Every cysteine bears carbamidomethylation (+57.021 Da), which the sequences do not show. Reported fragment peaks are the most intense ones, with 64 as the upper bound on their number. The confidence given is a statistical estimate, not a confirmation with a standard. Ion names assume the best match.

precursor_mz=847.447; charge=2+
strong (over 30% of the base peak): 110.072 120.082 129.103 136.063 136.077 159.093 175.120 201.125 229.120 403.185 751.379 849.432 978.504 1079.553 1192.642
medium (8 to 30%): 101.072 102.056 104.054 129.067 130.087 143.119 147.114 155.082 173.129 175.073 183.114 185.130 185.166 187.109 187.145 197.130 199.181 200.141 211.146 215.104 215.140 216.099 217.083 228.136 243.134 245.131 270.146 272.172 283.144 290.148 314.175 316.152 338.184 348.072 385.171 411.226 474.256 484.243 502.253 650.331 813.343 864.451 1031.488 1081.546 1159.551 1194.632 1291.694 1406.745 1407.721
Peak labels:
175.12,y(1)
290.15,y(2)
650.33,y(5)
751.38,y(6)
978.50,y(8)
1079.55,y(9)
1192.64,y(10)
1406.75,y(12)
175.07,b(2)
403.19,b(4)
502.25,b(5)
270.15,b(3)-H2O
385.17,b(4)-H2O
484.24,b(5)-H2O
474.26,a(5)
316.15,int SID
120.08,immonium F
Top hit: SSIDVLTNLTNFVDR [confident, 99%]
Modifications: none
Theoretical neutral mass: 1692.8683 Da
Share of listed intensity explained: 39%
Cleavages seen: 10 of 14
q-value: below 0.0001
Taxon: Candida albicans
Observed mass: 1692.879 Da

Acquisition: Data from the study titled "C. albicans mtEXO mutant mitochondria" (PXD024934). Sample organism: Candida albicans. The proteins had been digested by trypsin. Fragment spectra were generated by HCD and measured on LTQ Orbitrap Elite.